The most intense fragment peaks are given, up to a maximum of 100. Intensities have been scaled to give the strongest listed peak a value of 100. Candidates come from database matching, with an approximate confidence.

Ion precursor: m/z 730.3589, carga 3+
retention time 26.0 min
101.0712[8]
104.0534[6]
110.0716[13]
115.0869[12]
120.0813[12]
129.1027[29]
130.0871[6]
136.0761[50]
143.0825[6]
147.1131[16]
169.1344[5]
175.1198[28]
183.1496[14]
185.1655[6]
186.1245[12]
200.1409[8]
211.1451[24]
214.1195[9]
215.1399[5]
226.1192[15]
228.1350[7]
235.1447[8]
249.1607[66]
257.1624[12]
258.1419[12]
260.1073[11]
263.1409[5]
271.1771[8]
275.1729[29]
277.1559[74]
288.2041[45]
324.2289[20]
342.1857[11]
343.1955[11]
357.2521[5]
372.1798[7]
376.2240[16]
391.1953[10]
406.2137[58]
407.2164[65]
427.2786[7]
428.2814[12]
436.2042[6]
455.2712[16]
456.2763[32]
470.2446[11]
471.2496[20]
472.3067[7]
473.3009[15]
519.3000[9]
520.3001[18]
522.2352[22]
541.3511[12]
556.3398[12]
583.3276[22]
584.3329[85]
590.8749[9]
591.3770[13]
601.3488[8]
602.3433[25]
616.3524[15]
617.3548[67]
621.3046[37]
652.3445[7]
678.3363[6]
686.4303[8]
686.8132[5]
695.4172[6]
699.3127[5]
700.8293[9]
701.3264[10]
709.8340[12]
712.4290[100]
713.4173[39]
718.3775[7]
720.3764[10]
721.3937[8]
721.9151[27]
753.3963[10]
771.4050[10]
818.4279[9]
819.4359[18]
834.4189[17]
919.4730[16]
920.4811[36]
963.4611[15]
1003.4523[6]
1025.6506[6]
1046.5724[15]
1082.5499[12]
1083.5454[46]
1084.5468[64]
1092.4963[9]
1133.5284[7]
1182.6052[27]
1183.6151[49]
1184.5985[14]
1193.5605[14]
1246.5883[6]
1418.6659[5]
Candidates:
* AAGQGATLTPQTEENVVMSER (prob. 90%)
Modified residues: none | Monoisotopic mass: 2188.0430 Da | Intensity explained: 13% | Bonds covered: 11 of 20 | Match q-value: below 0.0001 | Order not shown by the fragments: G3-T9, P10-Q11, S19-E20
Ions assigned: immonium Q 101.0712, immonium M 104.0534, a2 115.0869, b2 143.0825, y1 175.1198, y3 391.1953, y4 522.2352, y5 621.3046, b8-H2O 652.3445, y12-H2O^2 700.8293, y12-NH3^2 701.3264, y12^2 709.8340, y6 720.3764, b9-H2O 753.3963, b9 771.4050, y7 834.4189, y8 963.4611, y9 1092.4963, y10 1193.5605, y12 1418.6659

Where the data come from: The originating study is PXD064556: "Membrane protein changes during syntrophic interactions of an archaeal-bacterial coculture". The study covers Nitratidesulfovibrio vulgaris str. Hildenborough and Methanococcus maripaludis S2. Recorded for this sample: material: whole cells; medium: CCMA medium, anaerobic, 37 °C; time: stationary phase. The sample was digested using trypsin. MS instrument: Orbitrap Exploris 480 | fragmentation: HCD.